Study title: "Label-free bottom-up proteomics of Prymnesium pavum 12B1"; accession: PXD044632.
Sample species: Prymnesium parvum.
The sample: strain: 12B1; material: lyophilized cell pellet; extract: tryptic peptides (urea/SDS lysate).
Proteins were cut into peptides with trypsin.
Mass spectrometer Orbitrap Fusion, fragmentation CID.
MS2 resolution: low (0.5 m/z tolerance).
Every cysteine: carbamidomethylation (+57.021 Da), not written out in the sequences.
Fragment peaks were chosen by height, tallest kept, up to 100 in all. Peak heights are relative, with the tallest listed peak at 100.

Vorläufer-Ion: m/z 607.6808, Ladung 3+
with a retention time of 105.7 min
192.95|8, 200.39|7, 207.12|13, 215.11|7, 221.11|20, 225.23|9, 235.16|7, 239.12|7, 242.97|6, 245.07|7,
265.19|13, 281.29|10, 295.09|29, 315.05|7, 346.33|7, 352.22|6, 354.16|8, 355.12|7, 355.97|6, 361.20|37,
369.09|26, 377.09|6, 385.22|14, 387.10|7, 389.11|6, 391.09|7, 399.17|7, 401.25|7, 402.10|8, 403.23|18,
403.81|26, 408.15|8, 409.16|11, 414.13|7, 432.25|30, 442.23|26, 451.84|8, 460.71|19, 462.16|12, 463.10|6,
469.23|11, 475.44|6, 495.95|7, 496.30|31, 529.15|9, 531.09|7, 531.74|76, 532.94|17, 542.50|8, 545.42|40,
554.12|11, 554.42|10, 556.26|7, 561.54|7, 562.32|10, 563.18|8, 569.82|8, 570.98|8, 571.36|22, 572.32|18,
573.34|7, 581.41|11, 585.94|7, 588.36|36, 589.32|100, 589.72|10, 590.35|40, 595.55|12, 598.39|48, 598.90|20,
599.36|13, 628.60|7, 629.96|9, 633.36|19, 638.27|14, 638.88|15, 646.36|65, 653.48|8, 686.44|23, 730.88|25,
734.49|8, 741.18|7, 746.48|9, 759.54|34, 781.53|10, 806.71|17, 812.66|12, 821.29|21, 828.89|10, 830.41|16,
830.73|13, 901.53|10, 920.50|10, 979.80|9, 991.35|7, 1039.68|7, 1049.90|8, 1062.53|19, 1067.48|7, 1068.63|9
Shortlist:
* APTEPPEVVAALTLATLK, 99%
Mods: none
Monoisotopic mass: 1820.0295 Da
Precursor error: -4.9 ppm
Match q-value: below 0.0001
From protein: fructose-bisphosphate aldolase (AB1Y20_017193, A0AB34IAX9)
Position in protein: 255-272
Protein's organism: Prymnesium parvum
Observed mass: 1820.021 Da
Explained peaks: 531.74 -> b11(2+) | 646.36 -> y6 | 545.42 -> y5 | 361.20 -> y3 | 588.36 -> b12(2+) | 759.54 -> y7 | 496.30 -> b10(2+) or b5 | 432.25 -> y4 | 730.88 -> b15(2+) | 686.44 -> b14-H2O(2+) | 821.29 -> b8 | 460.71 -> b9(2+) | 1062.53 -> b11 | 830.41 -> y8 | 638.88 -> b13(2+) | 920.50 -> b9 | 901.53 -> y9 | 781.53 -> b16(2+) | 629.96 -> b13-H2O(2+) | 399.17 -> b4